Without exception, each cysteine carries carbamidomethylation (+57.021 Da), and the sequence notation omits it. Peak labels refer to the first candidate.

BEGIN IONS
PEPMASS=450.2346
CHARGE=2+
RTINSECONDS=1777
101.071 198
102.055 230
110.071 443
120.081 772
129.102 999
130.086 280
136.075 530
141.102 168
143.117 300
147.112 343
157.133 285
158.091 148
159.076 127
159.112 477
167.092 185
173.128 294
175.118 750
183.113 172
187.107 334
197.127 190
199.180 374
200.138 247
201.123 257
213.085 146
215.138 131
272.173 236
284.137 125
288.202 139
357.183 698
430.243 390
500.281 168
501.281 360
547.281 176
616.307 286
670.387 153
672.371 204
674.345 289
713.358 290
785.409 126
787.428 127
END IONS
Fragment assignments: y1-H2O (129.102), y1-NH3 (130.086), y1 (147.112), a2 (159.112), b2 (187.107), y6^2 (357.183), y3 (430.243), y4 (501.281), y5 (616.307), y6 (713.358)
Candidates: {"VSPDAPWK": "99%"}
Mods: none
Explained intensity: 37%
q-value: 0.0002
Protein: Uncharacterized protein (PTTT1_LOCUS42816, A0A8J9TCU3)
Protein positions: 55-62
Organism: Phaeodactylum tricornutum
Order not shown by the fragments: V1-S2, P6-W7

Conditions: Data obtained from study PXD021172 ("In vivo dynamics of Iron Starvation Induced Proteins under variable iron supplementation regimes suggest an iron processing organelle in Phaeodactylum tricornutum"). The material is from Phaeodactylum tricornutum. Sample conditions: material: cells. The peptides result from digestion with trypsin. MS/MS acquired on Q Exactive Plus.